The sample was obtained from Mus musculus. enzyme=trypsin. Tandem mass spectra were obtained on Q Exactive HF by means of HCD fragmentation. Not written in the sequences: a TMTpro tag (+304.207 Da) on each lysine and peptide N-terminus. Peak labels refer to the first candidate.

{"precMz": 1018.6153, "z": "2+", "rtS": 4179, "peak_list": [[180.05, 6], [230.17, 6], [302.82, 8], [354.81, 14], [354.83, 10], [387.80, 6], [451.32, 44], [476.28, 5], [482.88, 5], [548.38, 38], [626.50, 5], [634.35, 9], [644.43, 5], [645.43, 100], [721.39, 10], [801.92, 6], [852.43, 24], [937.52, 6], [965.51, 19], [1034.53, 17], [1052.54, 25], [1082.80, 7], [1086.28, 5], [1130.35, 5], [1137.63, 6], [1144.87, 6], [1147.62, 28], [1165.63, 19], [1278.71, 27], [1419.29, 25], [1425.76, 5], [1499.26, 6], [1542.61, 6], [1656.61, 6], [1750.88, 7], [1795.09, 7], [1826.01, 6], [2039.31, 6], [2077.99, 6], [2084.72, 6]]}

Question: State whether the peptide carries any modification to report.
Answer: The answer is no.

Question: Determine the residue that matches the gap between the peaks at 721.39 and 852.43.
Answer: Subtraction gives 131.04, which matches the residue mass of methionine (M) (131.04).

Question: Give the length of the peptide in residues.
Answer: Residues: 14.

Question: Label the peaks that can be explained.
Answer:
451.32	y1 +K
548.38	y2 +P
645.43	y3 +P
476.28	b2 +GN
634.35	b4 +GT
721.39	b5 +S
852.43	b6 +M
965.51	b7 +I
1052.54	b8 +S
1165.63	b9 +L
1278.71	b10 +I
1034.53	b8-H2O
1147.62	b9-H2O
937.52	a7
1137.63	a9

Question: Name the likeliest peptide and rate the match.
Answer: GNGTSMISLIIPPK (0.99)